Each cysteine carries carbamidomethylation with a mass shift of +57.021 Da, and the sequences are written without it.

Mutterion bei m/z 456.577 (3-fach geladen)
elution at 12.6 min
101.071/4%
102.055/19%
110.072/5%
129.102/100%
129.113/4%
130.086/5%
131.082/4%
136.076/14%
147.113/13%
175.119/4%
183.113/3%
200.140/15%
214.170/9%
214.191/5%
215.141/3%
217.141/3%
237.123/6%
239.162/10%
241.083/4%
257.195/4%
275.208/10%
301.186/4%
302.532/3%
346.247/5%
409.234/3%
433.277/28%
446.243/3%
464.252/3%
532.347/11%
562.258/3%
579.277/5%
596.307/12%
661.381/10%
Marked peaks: 147.113 = y1; 275.208 = y2; 346.247 = y3; 433.277 = y4; 217.141 = y4++; 532.347 = y5; 661.381 = y6; 200.140 = b2; 301.186 = b3; 464.252 = b4; 579.277 = b5; 129.102 = y1-H2O; 130.086 = y1-NH3; 257.195 = y2-H2O; 183.113 = b2-NH3; 446.243 = b4-H2O; 562.258 = b5-NH3; 101.071 = imm Q; 102.055 = imm E; 136.076 = imm Y
Proposed peptide: KATYDQEVSAKK
Posterior probability: 0.99
Chemical formula: C59H98N16O21 | Intensity explained: 79% | Cleavages seen: 10 of 11 | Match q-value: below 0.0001 | Source protein: Band 7 domain-containing protein (DPMN_150656, A0A9D4FI36) | Position in protein: 221-232 | Taxon: Dreissena polymorpha | Residues the ladder does not order: K1-A2

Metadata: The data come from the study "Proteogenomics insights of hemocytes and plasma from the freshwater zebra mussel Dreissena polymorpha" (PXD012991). Sample species: Dreissena polymorpha. The enzyme used for digestion was trypsin. Spectra from Q Exactive.